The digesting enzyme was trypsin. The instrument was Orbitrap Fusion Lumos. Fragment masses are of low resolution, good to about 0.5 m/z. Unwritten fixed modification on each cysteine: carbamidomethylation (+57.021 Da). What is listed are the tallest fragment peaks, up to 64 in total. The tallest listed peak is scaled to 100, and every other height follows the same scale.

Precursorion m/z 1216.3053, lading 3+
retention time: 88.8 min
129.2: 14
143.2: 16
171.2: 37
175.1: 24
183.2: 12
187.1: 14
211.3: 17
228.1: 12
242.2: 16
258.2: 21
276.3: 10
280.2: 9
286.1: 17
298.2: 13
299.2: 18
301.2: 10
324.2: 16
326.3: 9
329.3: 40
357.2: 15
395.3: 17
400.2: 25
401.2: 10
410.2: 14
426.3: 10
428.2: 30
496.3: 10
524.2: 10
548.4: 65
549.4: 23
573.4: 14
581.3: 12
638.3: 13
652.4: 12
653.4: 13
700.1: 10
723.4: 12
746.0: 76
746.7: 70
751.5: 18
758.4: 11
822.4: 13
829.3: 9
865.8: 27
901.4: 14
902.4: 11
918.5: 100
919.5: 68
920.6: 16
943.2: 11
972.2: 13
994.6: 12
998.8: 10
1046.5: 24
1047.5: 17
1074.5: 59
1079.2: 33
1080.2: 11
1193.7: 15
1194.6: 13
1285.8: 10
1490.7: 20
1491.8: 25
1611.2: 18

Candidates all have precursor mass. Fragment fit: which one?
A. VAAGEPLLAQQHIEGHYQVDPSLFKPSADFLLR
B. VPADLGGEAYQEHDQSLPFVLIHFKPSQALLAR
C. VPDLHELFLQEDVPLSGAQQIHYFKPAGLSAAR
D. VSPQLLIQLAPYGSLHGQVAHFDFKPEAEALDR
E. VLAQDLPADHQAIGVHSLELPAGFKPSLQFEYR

Answer: A
Count of matched b and y ions: 21 for A, 6 for B, 1 for C, 4 for D and 3 for E.

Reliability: 99%
Peak annotations:
y8	918.5
y13²⁺	746.0
y8 13C	919.5
y4	548.4
b2	171.2
b20²⁺	1079.2
b5	428.2
a5	400.2
y1	175.1
y9	1046.5
y4 13C	549.4
y13	1490.7
b8	751.5
b4	299.2
y9 13C	1047.5
a2	143.2
b3	242.2
y10	1193.7
b5-H2O	410.2
b18²⁺	972.2
b9	822.4
b7	638.3
y10 13C	1194.6
b15²⁺	758.4
y17²⁺	998.8